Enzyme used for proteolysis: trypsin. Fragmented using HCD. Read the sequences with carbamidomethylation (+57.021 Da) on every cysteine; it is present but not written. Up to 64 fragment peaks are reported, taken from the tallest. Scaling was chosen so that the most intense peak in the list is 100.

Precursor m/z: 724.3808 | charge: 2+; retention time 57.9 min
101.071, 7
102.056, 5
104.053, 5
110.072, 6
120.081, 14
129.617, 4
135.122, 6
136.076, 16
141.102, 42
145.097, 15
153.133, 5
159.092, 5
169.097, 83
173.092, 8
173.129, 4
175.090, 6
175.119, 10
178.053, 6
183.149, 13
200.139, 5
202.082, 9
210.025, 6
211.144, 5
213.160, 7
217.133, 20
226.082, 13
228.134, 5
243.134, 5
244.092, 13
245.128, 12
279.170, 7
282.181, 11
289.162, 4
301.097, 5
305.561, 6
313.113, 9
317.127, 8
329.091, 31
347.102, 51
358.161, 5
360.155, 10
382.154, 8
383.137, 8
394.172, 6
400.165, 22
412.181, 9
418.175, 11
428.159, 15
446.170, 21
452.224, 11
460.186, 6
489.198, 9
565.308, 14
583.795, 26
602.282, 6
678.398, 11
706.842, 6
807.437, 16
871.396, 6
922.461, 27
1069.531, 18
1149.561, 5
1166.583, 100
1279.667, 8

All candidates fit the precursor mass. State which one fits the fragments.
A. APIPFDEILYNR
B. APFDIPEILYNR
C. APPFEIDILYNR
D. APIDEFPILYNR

Answer: A
How many b and y ions does each candidate match? 13 for A, 8 for B, 7 for C and 10 for D.

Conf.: 0.99
Fragment matches: Imm-E 102.056 | Imm-F 120.081 | Imm-Y 136.076 | a2 141.102 | b2 169.097 | y1 175.119 | int PI-CO 183.149 | int PI 211.144 | int PF-CO 217.133 | int EI 243.134 | int PF 245.128 | b3 282.181 | y2 289.162 | int DEI 358.161 | int PFD 360.155 | y3 452.224 | int PFDE 489.198 | y4 565.308 | y9²⁺ 583.795 | int PFDEI 602.282 | y5 678.398 | y6 807.437 | y7 922.461 | y8 1069.531 | y9-NH3 1149.561 | y9 1166.583 | y10 1279.667